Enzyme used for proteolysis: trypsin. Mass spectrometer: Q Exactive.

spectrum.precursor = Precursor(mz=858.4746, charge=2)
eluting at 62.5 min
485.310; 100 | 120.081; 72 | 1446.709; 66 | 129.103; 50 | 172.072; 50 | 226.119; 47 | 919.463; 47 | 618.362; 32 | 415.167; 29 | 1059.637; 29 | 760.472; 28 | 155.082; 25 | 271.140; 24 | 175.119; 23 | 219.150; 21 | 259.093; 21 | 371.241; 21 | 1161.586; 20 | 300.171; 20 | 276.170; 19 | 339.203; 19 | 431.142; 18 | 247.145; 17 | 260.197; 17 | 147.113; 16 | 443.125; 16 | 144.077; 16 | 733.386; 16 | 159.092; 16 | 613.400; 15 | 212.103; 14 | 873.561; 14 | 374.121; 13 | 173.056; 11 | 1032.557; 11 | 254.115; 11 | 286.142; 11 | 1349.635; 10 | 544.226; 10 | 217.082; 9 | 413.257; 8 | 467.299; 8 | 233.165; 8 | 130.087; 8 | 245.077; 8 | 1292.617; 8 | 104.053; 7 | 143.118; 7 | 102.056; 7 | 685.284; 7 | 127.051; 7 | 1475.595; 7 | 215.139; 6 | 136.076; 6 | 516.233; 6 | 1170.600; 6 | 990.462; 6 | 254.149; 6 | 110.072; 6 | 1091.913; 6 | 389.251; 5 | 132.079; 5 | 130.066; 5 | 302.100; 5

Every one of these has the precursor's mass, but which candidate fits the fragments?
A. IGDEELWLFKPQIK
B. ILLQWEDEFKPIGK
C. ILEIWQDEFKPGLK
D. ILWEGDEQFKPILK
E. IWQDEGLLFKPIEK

IGDEELWLFKPQIK, candidate A. Matched b and y ion counts: 9 for A, 1 for B, 2 for C, 4 for D and 2 for E.

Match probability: 99%
Ions assigned:
102.056: Imm-E
120.081: Imm-F
129.103: y1-H2O+
130.087: y1-NH3+
143.118: a2+
147.113: y1+
159.092: Imm-W
260.197: y2+
286.142: b3+
302.100: int GDE
339.203: int PQI
374.121: int DEE
413.257: int LWL
431.142: int GDEE
467.299: y4-H2O+
485.310: y4+
516.233: a5+
544.226: b5+
613.400: y5+
760.472: y6+
873.561: y7+
1059.637: y8+
Looks chimeric with: NGVPGMEIWDTQTLR (2+, m/z 858.93): b2+ 172.072, y1+ 175.119, b3+ 271.140, y3+ 389.251, y5+ 618.362, y6+ 733.386, y7+ 919.463, y9+ 1161.586, y12+ 1446.709